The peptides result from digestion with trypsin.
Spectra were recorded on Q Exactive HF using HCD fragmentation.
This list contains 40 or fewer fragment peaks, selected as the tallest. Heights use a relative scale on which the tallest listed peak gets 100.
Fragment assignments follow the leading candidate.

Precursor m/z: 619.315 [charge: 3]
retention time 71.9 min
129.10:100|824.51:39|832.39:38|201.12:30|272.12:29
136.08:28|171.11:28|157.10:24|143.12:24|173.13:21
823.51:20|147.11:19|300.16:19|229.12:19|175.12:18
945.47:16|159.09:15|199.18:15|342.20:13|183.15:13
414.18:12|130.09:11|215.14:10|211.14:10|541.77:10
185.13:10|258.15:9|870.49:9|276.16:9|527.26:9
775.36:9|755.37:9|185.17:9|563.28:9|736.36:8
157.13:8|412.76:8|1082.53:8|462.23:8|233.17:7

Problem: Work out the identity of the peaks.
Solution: 147.11 y1 +K, 276.16 y2 +E, 462.23 y3 +W, 563.28 y4 +T, 775.36 y6 +PD, 832.39 y7 +G, 945.47 y8 +I, 1082.53 y9 +H, 541.77 y9²⁺, 736.36 y12²⁺ +IFE, 157.10 b2 +GV, 272.12 b3 +D, 130.09 y1-NH3, 258.15 y2-H2O, 129.10 a2, 143.12 internal IG-CO, 171.11 internal IG, 201.12 internal DL-CO, 229.12 internal DL, 342.20 internal DLI, 414.18 internal FEH, 527.26 internal IFEH, 159.09 imm. W

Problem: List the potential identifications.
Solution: GVDLIFEHIGPDTWEK
Match confidence: 0.99
Runners-up: n/a